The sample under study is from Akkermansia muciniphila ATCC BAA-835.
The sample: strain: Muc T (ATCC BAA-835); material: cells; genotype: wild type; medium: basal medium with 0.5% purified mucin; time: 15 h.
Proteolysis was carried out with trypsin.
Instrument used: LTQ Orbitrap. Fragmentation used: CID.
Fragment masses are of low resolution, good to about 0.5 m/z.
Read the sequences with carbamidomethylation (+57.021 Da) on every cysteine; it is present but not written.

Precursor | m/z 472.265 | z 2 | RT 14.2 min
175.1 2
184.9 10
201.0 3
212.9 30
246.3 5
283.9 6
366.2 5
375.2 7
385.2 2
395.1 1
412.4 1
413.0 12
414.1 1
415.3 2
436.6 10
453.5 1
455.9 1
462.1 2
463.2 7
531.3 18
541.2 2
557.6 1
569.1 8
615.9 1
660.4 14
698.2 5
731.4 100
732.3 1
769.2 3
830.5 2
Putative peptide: LVAEGVEAR
Confidence: 0.99
Alternative assignments: n/a
PTMs: none
Chemical formula: C40H70N12O14
Calculated mass: 942.5134 Da
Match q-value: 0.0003
Observed mass: 942.515 Da
Residues the ladder does not order: L1-V2, G5-V6
Marked peaks:
| m/z | ion |
|---|---|
| 175.1 | y1 |
| 184.9 | a2 |
| 212.9 | b2 |
| 246.3 | y2 |
| 283.9 | b3 |
| 366.2 | y7++ |
| 375.2 | y3 |
| 413.0 | b4 |
| 414.1 | b4 13C |
| 463.2 | precursor-H2O++ |
| 531.3 | y5 |
| 541.2 | a6 |
| 569.1 | b6 |
| 660.4 | y6 |
| 698.2 | b7 |
| 731.4 | y7 |
| 732.3 | y7 13C |
| 769.2 | b8 |